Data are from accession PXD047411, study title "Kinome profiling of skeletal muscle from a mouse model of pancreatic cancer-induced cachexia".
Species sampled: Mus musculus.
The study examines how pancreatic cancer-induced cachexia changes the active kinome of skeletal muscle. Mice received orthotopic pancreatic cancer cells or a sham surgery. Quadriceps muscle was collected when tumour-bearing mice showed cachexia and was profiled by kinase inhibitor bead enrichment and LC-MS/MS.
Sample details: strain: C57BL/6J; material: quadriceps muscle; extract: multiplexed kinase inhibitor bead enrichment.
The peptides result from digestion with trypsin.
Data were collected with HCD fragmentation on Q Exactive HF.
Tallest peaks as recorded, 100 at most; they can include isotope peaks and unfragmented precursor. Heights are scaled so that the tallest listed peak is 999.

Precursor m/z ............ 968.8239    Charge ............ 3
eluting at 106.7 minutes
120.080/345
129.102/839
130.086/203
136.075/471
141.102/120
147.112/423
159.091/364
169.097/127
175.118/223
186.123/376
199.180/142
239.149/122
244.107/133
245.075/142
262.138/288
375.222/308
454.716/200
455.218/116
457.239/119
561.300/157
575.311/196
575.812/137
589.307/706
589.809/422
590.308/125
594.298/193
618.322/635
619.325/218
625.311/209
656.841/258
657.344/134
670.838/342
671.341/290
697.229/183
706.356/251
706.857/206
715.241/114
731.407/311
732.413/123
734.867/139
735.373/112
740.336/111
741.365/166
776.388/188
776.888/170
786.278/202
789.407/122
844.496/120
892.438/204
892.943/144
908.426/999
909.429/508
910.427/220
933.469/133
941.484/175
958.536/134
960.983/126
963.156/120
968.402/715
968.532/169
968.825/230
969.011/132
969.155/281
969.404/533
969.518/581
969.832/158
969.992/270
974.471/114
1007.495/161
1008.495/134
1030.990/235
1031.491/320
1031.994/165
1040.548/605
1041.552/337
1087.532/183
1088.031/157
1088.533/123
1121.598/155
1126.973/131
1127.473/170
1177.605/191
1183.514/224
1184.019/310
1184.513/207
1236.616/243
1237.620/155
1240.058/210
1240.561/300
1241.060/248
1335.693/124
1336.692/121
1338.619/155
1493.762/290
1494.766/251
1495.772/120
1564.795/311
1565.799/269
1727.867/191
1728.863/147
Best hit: GKAEAHFSLVHYAGTVDYNIIGWLDK
Estimated confidence: 0.99
Modifications: none | Calculated monoisotopic mass: 2903.4606 Da | Matched intensity: 61% | Bond coverage: 21 of 25 | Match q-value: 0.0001 | Protein: Myosin-4 (Myh4, Q5SX39) | Protein positions: 574-599 | Taxon: Mus musculus | Stretches of unproven order: G1-K2, A3-A5, S8-L9
Annotated peaks: 120.08 b3-H2O++, 129.10 y1-H2O, 130.09 y1-NH3, 136.08 Y immonium, 147.11 y1, 159.09 W immonium, 169.10 b2-NH3, 186.12 b2, 239.15 b3-H2O, 244.11 int GW, 262.14 y2, 375.22 y3, 457.24 b5, 561.30 y4, 589.31 b11++, 589.81 b11++ 13C, 590.31 b11++ 13C2, 594.30 b6, 618.32 y5, 619.33 y5 13C, 670.84 b12++, 671.34 b12++ 13C, 706.36 b13++, 706.86 b13++ 13C, 731.41 y6, 732.41 y6 13C, 734.87 b14++, 735.37 b14++ 13C, 741.37 b7, 776.39 b15-H2O++, 776.89 b15-H2O++ 13C, 844.50 y7, 892.44 b17++, 892.94 b17++ 13C, 941.48 b9, 958.54 y8, 963.16 p-NH3+++, 968.83 p+++, 969.16 p+++ 13C, 1030.99 b19++, 1031.49 b19++ 13C, 1031.99 b19++ 13C2, 1040.55 b10, 1041.55 b10 13C, 1087.53 b20++, 1088.03 b20++ 13C, 1088.53 b20++ 13C2, 1121.60 y9, 1177.61 b11, 1236.62 y10, 1237.62 y10 13C, 1335.69 y11, 1336.69 y11 13C, 1493.76 y13, 1494.77 y13 13C, 1495.77 y13 13C2, 1564.80 y14, 1565.80 y14 13C, 1727.87 y15, 1728.86 y15 13C